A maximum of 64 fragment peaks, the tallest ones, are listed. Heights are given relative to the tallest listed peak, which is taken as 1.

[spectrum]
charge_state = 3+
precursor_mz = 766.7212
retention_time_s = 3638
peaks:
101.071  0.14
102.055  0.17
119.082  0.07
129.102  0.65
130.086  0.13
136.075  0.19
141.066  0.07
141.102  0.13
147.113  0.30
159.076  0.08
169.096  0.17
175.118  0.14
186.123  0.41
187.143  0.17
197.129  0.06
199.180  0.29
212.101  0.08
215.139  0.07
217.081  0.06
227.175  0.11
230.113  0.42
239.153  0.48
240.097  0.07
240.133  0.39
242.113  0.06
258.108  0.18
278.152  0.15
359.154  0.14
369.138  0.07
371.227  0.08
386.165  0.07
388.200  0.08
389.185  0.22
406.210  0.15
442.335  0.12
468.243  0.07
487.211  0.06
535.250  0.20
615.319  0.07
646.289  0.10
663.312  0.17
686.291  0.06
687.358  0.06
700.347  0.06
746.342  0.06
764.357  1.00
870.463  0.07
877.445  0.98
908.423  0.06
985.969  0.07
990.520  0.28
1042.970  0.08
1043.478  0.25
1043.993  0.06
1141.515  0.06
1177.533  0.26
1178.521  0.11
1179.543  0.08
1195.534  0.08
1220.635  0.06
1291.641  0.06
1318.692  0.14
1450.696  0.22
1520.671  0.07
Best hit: EKLDFSSETGTLLITQEQMK
Conf.: high, 99%
Also possible: n/a
Modified residues: none | Formula: C99H164N24O36S | Monoisotopic mass: 2297.1461 Da | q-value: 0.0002 | Neutral mass: 2297.142 Da | Stretches of unproven order: E1-L3, D4-T11
Assignments:
y6 764.36
y7 877.45
y1-H2O 129.10
int(TQ) 230.11
b2-H2O 240.13
y1 147.11
int(LL-CO) 199.18
y8 990.52
b11-H2O 1177.53
y3-NH3 389.19
y4 535.25
int(QE) 258.11
int(TL-CO) 187.14
y5 663.31
a1 102.06
y2 278.15
y3 406.21
Q immonium 101.07
int(TQE) 359.15
y1-NH3 130.09
b11-NH3 1178.52
int(LL) 227.18
y5-NH3 646.29
int(TG) 159.08
b11 1195.53
int(TQ-H2O) 212.10
y3-H2O 388.20
b3 371.23
int(TG-H2O) 141.07
b4-H2O 468.24
int(TL) 215.14
int(QEQ) 386.17
int(QE-H2O) 240.10
b5-H2O 615.32
y6-H2O 746.34
int(SE) 217.08
int(TQEQ) 487.21
int(TL-H2O) 197.13

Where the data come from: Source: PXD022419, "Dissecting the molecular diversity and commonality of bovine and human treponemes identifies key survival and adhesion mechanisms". Recorded for this sample: material: cell pellet. Proteolysis: trypsin. Data acquired on Q Exactive.